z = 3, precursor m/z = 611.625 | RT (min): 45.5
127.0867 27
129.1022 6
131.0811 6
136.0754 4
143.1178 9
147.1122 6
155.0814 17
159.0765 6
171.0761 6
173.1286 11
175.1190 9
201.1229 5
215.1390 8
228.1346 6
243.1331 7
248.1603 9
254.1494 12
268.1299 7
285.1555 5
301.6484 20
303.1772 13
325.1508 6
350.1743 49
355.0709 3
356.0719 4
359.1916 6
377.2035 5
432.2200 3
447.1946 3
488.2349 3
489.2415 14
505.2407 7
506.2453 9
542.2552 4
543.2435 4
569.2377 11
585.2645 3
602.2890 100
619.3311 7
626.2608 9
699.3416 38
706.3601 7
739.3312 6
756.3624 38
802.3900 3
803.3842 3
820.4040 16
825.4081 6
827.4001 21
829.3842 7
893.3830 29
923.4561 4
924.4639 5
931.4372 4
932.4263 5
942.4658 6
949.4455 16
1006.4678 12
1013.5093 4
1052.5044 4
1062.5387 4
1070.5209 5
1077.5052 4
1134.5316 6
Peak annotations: {"y1+": 175.1190, "y3+": 303.1772, "y4+": 432.2200, "y5+": 489.2415, "y6+": 602.2890, "y6++": 301.6484, "y7+": 699.3416, "y7++": 350.1743, "y8+": 756.3624, "y9+": 827.4001, "b2+": 155.0814, "b3+": 268.1299, "b4+": 325.1508, "b6+": 569.2377, "b7+": 626.2608, "b10+": 893.3830, "b11+": 1006.4678, "b12+": 1077.5052, "b13+": 1134.5316, "y6-NH3+": 585.2645, "y8-NH3+": 739.3312, "y10-NH3+": 923.4561, "b6-CH4SO+": 505.2407, "b10-CH4SO+": 829.3842, "b11-CH4SO+": 942.4658, "b12-CH4SO+": 1013.5093, "b13-CH4SO+": 1070.5209, "a2+": 127.0867, "internal-P(+15.99)G": 171.0761}
Candidate: GPP(+15.99)GPM(+15.99)GPP(+15.99)GLAGPP(+15.99)GEAGR
Estimated confidence: 45%
Lower-ranked matches: GPP(+15.99)GP(+15.99)MGPP(+15.99)GLAGPP(+15.99)GEAGR (20%)
The peaks do not settle the modification site.
Neutral mass: 1831.853 Da

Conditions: Digestion: trypsin. The data were collected using HCD fragmentation.